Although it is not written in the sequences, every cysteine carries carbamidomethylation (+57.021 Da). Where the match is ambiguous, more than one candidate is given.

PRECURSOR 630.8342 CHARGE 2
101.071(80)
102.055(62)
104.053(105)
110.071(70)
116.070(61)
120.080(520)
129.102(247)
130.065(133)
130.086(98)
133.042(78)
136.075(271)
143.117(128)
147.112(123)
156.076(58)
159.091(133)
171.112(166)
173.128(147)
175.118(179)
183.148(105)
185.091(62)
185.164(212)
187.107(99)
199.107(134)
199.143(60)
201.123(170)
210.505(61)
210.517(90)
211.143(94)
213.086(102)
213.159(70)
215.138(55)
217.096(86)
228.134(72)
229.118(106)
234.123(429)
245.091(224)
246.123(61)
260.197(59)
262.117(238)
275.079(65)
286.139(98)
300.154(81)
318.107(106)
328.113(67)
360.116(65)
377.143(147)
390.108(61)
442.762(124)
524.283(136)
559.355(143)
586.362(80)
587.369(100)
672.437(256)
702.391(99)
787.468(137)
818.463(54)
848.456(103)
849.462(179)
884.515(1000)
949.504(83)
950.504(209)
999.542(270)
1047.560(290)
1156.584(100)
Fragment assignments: 175.118 [y1 +R] | 559.355 [y5] | 672.437 [y6 +L] | 787.468 [y7 +D] | 884.515 [y8 +P] | 442.762 [y8(2+)] | 999.542 [y9 +D] | 262.117 [b2 +NF] | 377.143 [b3 +D] | 245.091 [b2-17] | 360.116 [b3-17] | 234.123 [a2] | 143.117 [int AV-28] | 171.112 [int AV] | 185.091 [int DP-28] | 185.164 [int VL-28] | 201.123 [int DL-28] | 213.086 [int DP] | 213.159 [int VL] | 215.138 [int LT] | 229.118 [int DL] | 328.113 [int DPD] | 120.080 [imm F]
Candidates, best first:
#1 NFDPDLTAVLR	firm, 99%
Mods: none
Precursor mass error: +2.3 ppm
Matched intensity: 52%
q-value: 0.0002
From protein: LOW QUALITY PROTEIN: dynein beta chain, ciliary-like (LOC116291215, A0A6P8HER0)
Position in protein: 663-673
Termini: one end was not made by the enzyme
Order not fixed by the main ion series: N1-F2, T7-L10

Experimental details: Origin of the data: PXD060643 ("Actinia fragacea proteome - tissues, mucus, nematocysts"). The specimen is from Actinia fragacea. Conditions of this sample: extract: SDT buffer protein extract, trypsin digest. The proteins underwent trypsin digestion. The data come from Q Exactive HF.